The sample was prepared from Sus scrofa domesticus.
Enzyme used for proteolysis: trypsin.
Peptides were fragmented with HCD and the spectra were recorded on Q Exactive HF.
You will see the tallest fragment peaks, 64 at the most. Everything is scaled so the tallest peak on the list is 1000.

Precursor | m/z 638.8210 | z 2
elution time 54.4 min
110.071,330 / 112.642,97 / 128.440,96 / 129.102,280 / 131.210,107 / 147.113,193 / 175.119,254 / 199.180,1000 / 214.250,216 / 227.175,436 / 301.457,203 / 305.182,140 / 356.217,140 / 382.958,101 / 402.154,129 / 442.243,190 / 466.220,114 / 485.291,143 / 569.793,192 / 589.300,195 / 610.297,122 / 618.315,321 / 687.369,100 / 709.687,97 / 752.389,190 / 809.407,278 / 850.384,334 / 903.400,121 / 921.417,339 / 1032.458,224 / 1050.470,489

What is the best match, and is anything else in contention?
LLEAC[+57.0215]TFHSAK 0.99

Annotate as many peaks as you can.
110.071 is imm(H), 129.102 is y1-H2O, 147.113 is y1, 199.180 is a2, 227.175 is b2, 305.182 is y3, 356.217 is b3, 442.243 is y4, 589.300 is y5, 850.384 is y7, 903.400 is y8-H2O, 921.417 is y8, 1032.458 is y9-H2O, 1050.470 is y9

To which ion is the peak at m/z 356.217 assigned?
The peak at m/z 356.217 is the ion b3, which here means the first 3 residues (LLE), charge 1+.

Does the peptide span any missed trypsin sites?
There are none.

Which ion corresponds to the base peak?
You are looking at a2 at m/z 199.180, which corresponds to the first 2 residues (LL), charge 1+, minus CO.

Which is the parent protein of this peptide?
Serotransferrin (TF, P09571), residues 678 to 688 (other genes whose proteins hold it: 21).